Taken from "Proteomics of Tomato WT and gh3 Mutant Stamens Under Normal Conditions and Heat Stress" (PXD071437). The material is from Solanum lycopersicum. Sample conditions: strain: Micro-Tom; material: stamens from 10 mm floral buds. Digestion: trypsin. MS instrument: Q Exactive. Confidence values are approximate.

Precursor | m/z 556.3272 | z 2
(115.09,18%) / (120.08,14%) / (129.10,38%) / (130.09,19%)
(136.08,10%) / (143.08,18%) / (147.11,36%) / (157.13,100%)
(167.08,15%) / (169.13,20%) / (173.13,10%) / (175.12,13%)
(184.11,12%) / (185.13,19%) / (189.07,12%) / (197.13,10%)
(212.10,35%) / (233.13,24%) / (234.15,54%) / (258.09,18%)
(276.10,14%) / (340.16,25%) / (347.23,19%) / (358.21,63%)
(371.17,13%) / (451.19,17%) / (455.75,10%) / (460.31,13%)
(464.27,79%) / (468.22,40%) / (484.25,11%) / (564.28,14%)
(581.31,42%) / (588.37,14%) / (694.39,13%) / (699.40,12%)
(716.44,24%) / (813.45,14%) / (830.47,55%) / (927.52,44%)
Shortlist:
- AIPNQQIISK (prob. 0.99)
Modifications: none
Molecular formula: C49H86N14O15
Monoisotopic mass: 1110.6397 Da
Backbone bonds with an ion: 8 of 9
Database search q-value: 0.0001
Assigned peaks: a2 at 157.13, y8++ at 464.27, y7 at 830.47, y2 at 234.15, y8 at 927.52, int. PNQQI at 581.31, int. PNQQ at 468.22, y1-H2O at 129.10, y1 at 147.11, int. PN at 212.10, int. PNQ at 340.16, y6 at 716.44, y1-NH3 at 130.09, y3 at 347.23, b2 at 185.13, y5 at 588.37, y7-NH3 at 813.45, int. PNQQII at 694.39, int. NQQ at 371.17, y4 at 460.31, int. PN-CO at 184.11, y6-NH3 at 699.40, int. NQQI at 484.25, y8-NH3++ at 455.75